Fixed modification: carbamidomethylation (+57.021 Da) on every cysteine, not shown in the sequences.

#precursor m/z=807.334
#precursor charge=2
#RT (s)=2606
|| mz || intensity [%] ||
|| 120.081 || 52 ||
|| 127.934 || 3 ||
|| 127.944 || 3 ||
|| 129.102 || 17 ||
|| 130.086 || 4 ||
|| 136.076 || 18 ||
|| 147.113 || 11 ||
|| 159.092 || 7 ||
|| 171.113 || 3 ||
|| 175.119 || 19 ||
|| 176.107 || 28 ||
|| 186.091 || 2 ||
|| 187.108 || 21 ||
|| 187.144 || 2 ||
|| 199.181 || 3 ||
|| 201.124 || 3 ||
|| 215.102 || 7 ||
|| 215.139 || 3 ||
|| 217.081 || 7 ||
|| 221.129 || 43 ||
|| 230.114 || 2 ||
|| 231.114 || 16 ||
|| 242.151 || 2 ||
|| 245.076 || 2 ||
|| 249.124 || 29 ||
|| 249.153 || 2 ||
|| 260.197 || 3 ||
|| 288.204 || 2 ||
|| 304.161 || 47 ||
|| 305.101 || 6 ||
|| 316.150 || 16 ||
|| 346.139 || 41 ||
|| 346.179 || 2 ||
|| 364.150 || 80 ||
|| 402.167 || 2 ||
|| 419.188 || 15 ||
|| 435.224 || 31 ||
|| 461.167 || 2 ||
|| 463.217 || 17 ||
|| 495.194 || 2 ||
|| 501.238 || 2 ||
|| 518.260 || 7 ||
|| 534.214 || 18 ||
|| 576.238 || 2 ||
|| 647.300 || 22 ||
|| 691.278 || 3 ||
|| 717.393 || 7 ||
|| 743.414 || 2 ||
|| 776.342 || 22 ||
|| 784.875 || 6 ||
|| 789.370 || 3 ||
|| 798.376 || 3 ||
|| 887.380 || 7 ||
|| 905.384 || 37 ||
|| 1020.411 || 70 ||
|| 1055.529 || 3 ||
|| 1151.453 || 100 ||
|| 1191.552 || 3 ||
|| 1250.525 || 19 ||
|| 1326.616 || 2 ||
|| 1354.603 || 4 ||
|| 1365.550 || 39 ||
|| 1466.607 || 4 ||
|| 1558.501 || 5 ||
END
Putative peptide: FTDVMDEEIDDER
Confidence: secure
Modifications: none
Molecular formula: C66H100N16O29S
Calculated monoisotopic mass: 1612.6563 Da
Cleavages seen: 12 of 12
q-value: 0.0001
Residues whose order the peaks leave open: none
Marked peaks: 120.081 = immonium F, 175.119 = y1, 187.108 = int DV-CO, 215.102 = int DV, 217.081 = int TD, 221.129 = a2, 231.114 = b2-H2O, 245.076 = int DE, 249.124 = b2, 304.161 = y2, 316.150 = int TDV, 346.139 = b3-H2O, 364.150 = b3, 419.188 = y3, 435.224 = a4, 461.167 = int DVMD, 463.217 = b4, 534.214 = y4, 647.300 = y5, 691.278 = b6-H2O, 776.342 = y6, 887.380 = y7-H2O, 905.384 = y7, 1020.411 = y8, 1151.453 = y9, 1250.525 = y10, 1365.550 = y11, 1466.607 = y12

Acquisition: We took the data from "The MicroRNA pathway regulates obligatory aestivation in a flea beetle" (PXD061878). The sample originates from Psylliodes chrysocephalus. The sample: material: whole body, adult females (pool of 4). Protein cleavage by trypsin. The measurements used Q Exactive as the mass spectrometer and HCD for fragmentation.